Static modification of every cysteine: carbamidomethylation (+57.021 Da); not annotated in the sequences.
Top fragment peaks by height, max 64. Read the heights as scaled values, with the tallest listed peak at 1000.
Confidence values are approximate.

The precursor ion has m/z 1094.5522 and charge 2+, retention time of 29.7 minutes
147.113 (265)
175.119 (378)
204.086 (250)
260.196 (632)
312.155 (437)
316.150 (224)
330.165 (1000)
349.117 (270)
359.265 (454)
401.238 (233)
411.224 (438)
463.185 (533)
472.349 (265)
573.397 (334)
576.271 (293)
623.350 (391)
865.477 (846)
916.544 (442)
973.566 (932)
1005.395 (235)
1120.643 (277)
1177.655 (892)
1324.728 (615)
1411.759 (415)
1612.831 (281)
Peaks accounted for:
147.113	y1
260.196	y2
312.155	b3-18
316.150	DTV internal
330.165	b3
349.117	M[Oxidation]SN internal
359.265	y3
411.224	b4-18
463.185	DTVM[Oxidation] internal
472.349	y4
573.397	y5
576.271	b5
916.544	y9
973.566	y10
1120.643	y11
1177.655	y12
1324.728	y13
1411.759	y14
1612.831	y16
Call: IDTVM[Oxidation]SNSFGFGGTNATLVLK - 85% / LDTVM[Oxidation]SNSFGFGGTNATLVLK - 15%
These differ only by I and L, which have the same mass.
Modified residues: oxidation on M5
Formula: C96H154N24O32S
Calculated mass: 2187.0882 Da
Precursor error: +0.8 ppm
Intensity explained: 79%
Measured neutral mass: 2187.090 Da
Residues whose order the peaks leave open: I1-T3, V4-M5, S6-N7, G13-A16

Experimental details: The sample: material: biological traces on historical clothing; extract: SDS-PAGE single band, trypsin digest. The enzyme used for digestion was trypsin. These spectra were measured on Orbitrap Astral.